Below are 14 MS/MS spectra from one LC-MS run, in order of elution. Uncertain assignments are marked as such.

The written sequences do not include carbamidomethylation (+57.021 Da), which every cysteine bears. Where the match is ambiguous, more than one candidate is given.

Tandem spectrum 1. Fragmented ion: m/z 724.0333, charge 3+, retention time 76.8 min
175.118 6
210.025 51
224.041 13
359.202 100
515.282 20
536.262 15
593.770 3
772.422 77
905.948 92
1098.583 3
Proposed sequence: LADRVLVTDDNPRTEDPSR selected as M+1 (0.60)
Peak labels:
| m/z | ion |
|---|---|
| 175.118 | y(1) |
| 359.202 | y(3) |
| 536.262 | y(9) 2+ |
| 593.770 | y(10) 2+ |
| 905.948 | b(16) 2+ |
| 1098.583 | b(10) |

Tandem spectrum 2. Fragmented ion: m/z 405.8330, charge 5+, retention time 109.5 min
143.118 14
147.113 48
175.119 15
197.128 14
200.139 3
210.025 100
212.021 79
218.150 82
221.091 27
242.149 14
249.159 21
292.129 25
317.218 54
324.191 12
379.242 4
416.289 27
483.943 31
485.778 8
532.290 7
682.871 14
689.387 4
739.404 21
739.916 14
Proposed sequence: AGIVHRLDKDTTGLMVVAK selected as M+1 (0.90)
Peak labels:
| m/z | ion |
|---|---|
| 147.113 | y(1) |
| 200.139 | y(2)-H2O |
| 218.150 | y(2) |
| 242.149 | b(3) |
| 317.218 | y(3) |
| 416.289 | y(4) |
| 682.871 | b(13) 2+ |
| 739.404 | b(14) 2+ |

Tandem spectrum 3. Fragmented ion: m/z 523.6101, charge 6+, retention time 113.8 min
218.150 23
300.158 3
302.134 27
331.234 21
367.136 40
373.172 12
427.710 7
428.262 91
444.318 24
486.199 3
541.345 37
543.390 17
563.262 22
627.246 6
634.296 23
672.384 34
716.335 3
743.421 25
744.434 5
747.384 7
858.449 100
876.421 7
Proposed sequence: GGHDPYKVYAAYHQAVNHKEQPTVILAK selected as M+2 (0.85)
Peak labels:
| m/z | ion |
|---|---|
| 218.150 | y(2) |
| 331.234 | y(3) |
| 367.136 | b(4) |
| 427.710 | b(8) 2+ |
| 444.318 | y(4) |
| 543.390 | y(5) |
| 627.246 | b(6) |

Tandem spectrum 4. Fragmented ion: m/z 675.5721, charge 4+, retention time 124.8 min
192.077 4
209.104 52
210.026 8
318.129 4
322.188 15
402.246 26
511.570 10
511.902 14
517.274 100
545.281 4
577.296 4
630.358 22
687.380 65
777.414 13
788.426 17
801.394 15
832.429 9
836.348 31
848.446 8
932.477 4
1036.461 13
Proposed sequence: AHLEEDAGKSLHEDFSGSTGIDLNR selected as M+1 (0.90)
Peak labels:
| m/z | ion |
|---|---|
| 209.104 | b(2) |
| 322.188 | b(3) |
| 402.246 | y(3) |
| 511.570 | b(14) 3+ |
| 511.902 | b(14) 3+ M+1 |
| 517.274 | y(4) |
| 630.358 | y(5) |
| 687.380 | y(6) |
| 788.426 | y(7) |
| 932.477 | y(9) |

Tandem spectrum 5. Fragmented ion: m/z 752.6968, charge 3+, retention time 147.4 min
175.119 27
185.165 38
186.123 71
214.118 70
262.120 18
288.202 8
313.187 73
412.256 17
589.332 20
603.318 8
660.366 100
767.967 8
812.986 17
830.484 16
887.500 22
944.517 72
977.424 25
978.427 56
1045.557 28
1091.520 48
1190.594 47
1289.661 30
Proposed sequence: FNAQVTTAESCTGGGIAEAITR selected as M+2 (0.90)
Peak labels:
| m/z | ion |
|---|---|
| 175.119 | y(1) |
| 186.123 | y(3)-H2O 2+ |
| 262.120 | b(2) |
| 589.332 | y(5) |
| 660.366 | y(6) |
| 830.484 | y(8) |
| 887.500 | y(9) |
| 944.517 | y(10) |
| 1045.557 | y(11) |

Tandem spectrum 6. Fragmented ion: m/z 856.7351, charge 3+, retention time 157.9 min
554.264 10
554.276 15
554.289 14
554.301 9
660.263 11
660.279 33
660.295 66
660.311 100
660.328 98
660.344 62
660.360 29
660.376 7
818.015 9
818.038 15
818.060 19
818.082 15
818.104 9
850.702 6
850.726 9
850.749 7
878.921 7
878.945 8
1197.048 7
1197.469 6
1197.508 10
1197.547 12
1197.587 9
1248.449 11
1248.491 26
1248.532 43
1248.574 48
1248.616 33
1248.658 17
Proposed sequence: DREGMAQVVFDPDRAETFAAADR selected as M+1 (0.60)
Peak labels:
| m/z | ion |
|---|---|
| 554.276 | y(10) 2+ |
| 660.279 | b(6) |
| 660.328 | y(12) 2+ |
| 818.060 | y(22) 3+ |
| 850.726 | prec-NH3 3+ |
| 1197.048 | b(22) 2+ |
| 1197.547 | b(22) 2+ M+1 |
| 1248.574 | b(11) |

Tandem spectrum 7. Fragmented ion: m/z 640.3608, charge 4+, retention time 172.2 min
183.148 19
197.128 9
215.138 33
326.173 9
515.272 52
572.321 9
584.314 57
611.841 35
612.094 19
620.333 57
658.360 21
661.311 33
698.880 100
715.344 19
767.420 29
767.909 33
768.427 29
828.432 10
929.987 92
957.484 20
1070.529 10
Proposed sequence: ITELKLPLDHPDEALREAIVQR selected as M+2 (0.50); ITELKLPIDHPEEDLRAAIVQR selected as M+2 (0.05)
The evidence is split between these peptides.
Peak labels (best match):
| m/z | ion |
|---|---|
| 197.128 | b(2)-H2O |
| 215.138 | b(2) |
| 326.173 | b(3)-H2O |
| 572.321 | b(10)-NH3 2+ |
| 620.333 | y(16) 3+ |
| 698.880 | y(12) 2+ |
| 767.420 | y(13) 2+ |
| 929.987 | y(16) 2+ |

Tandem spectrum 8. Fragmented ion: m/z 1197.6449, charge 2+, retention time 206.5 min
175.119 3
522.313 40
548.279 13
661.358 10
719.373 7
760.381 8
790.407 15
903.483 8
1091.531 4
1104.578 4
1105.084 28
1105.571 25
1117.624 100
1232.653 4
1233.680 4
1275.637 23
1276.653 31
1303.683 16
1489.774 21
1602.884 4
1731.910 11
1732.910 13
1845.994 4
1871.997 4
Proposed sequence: IAPEHLELSVADPQAWLPHIR selected as M+2 (0.99)
Peak labels:
| m/z | ion |
|---|---|
| 175.119 | y(1) |
| 522.313 | y(4) |
| 548.279 | b(5) |
| 661.358 | b(6) |
| 719.373 | int(PEHLEL) |
| 790.407 | b(7) |
| 903.483 | b(8) |
| 1104.578 | y(19) 2+ |
| 1105.084 | y(19) 2+ M+1 |
| 1117.624 | y(9) |
| 1232.653 | y(10) |
| 1275.637 | b(12) |
| 1303.683 | y(11) |
| 1489.774 | y(13) |
| 1602.884 | y(14) |
| 1731.910 | y(15) |
| 1732.910 | y(15) M+1 |

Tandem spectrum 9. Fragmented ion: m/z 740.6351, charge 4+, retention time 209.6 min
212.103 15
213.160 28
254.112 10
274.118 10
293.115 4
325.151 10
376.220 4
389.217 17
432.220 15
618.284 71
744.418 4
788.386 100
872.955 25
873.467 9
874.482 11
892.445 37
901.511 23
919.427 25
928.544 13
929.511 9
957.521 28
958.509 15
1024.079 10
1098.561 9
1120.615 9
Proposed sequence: LVYEPGALGRPGLVM(+15.99)APNWMGIGEGAER selected as M+3 (0.55)
Peak labels:
| m/z | ion |
|---|---|
| 212.103 | int(PN) |
| 213.160 | b(2) |
| 293.115 | int(YE) |
| 376.220 | b(3) |
| 432.220 | y(4) |
| 618.284 | y(6) |
| 788.386 | y(8) |
| 919.427 | y(9) |

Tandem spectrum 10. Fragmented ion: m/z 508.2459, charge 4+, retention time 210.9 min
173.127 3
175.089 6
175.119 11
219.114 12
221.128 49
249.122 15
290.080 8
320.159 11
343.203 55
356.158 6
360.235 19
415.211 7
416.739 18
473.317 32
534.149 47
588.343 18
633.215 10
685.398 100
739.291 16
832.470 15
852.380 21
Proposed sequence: CEEDVLTFAMFPDIGRK selected as M+2 (0.99)
Peak labels:
| m/z | ion |
|---|---|
| 219.114 | int(FA) |
| 221.128 | int(TF-CO) |
| 249.122 | int(TF) |
| 290.080 | b(2) |
| 320.159 | int(TFA) |
| 343.203 | y(6) 2+ |
| 360.235 | y(3) |
| 416.739 | y(7) 2+ |
| 473.317 | y(4) |
| 534.149 | b(4) |
| 588.343 | y(5) |
| 633.215 | b(5) |
| 685.398 | y(6) |
| 832.470 | y(7) |

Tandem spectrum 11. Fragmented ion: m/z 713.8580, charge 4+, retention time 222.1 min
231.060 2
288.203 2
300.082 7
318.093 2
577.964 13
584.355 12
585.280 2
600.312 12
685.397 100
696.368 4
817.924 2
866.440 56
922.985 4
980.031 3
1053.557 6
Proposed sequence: DDSVAMQFLIPGWSFDNKRPCLVR selected as M+1 (0.90)
Peak labels:
| m/z | ion |
|---|---|
| 231.060 | b(2) |
| 300.082 | b(3)-H2O |
| 318.093 | b(3) |
| 577.964 | y(14) 3+ |
| 696.368 | y(11) 2+ |
| 817.924 | y(13) 2+ |
| 866.440 | y(14) 2+ |
| 922.985 | y(15) 2+ |

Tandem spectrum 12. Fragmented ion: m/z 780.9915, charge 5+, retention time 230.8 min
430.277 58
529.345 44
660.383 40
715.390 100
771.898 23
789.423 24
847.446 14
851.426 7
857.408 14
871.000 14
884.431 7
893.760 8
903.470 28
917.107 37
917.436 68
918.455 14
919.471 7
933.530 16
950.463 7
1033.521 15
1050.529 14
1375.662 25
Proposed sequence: MIMHPANPKLDDQDLSAIRDPDGFAVFNEMVALAR selected as M+3 (0.55)
Peak labels:
| m/z | ion |
|---|---|
| 430.277 | y(4) |
| 529.345 | y(5) |
| 660.383 | y(6) |
| 789.423 | y(7) |
| 903.470 | y(8) |
| 917.107 | b(25) 3+ |
| 917.436 | b(25) 3+ M+1 |
| 1033.521 | y(9)-NH3 |
| 1050.529 | y(9) |

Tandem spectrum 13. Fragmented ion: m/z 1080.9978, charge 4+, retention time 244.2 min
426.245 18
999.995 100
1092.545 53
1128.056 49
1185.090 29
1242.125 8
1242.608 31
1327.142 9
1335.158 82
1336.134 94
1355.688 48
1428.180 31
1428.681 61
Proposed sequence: LNCNFFYNDQFWGEDLANAPFVHYPNEQWFKPGPR selected as M+3 (0.45)
Peak labels:
| m/z | ion |
|---|---|
| 426.245 | y(4) |
| 999.995 | y(16) 2+ |
| 1092.545 | y(18) 2+ |
| 1128.056 | y(19) 2+ |
| 1242.125 | y(21) 2+ |
| 1335.158 | y(23) 2+ |
| 1355.688 | y(11) |
| 1428.180 | y(24) 2+ |
| 1428.681 | y(24) 2+ M+1 |

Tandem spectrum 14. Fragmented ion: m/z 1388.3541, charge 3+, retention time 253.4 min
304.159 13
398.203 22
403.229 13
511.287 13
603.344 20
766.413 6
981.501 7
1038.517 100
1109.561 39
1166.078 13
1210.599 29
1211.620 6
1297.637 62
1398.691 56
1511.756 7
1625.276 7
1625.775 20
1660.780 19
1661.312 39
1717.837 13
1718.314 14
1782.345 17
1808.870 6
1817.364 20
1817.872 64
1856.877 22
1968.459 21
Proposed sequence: NISTIAELADQTAEQAQHSALLSEELTSTAGSQYSLVER selected as M+1 (0.45); NISTIAELADQTAEQAQ(+0.98)HSALLSEELTSTAGSQYSLVER (0.15); NISTIAELADQ(+0.98)TAEQAQHSALLSEELTSTAGSQYSLVER (0.15); NISTIAELADQTAEQ(+0.98)AQHSALLSEELTSTAGSQYSLVER (0.15)
A deamidated peptide is hard to tell from a heavier isotope of the unmodified one.
Peak labels (best match):
| m/z | ion |
|---|---|
| 304.159 | y(2) |
| 398.203 | b(4)-H2O |
| 403.229 | y(3) |
| 511.287 | b(5)-H2O |
| 603.344 | y(5) |
| 766.413 | y(6) |
| 981.501 | y(8) |
| 1038.517 | y(9) |
| 1109.561 | y(10) |
| 1210.599 | y(11) |
| 1297.637 | y(12) |
| 1398.691 | y(13) |
| 1511.756 | y(14) |
| 1625.276 | y(30) 2+ |
| 1625.775 | b(32)-H2O 2+ |
| 1660.780 | y(31) 2+ |
| 1808.870 | y(34)-NH3 2+ |
| 1817.364 | y(34) 2+ |
| 1817.872 | y(34) 2+ M+1 |
| 1856.877 | y(17) |

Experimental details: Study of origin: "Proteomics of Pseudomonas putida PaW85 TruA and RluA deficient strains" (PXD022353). This one is from Pseudomonas putida KT2440. Recorded for this sample: strain: PaW85 (KT2440 isogenic); material: whole cells; genotype: truA deletion; medium: M9 glucose + casamino acids; time: mid-log phase. Enzyme: trypsin. Note that the instrument was LTQ Orbitrap XL.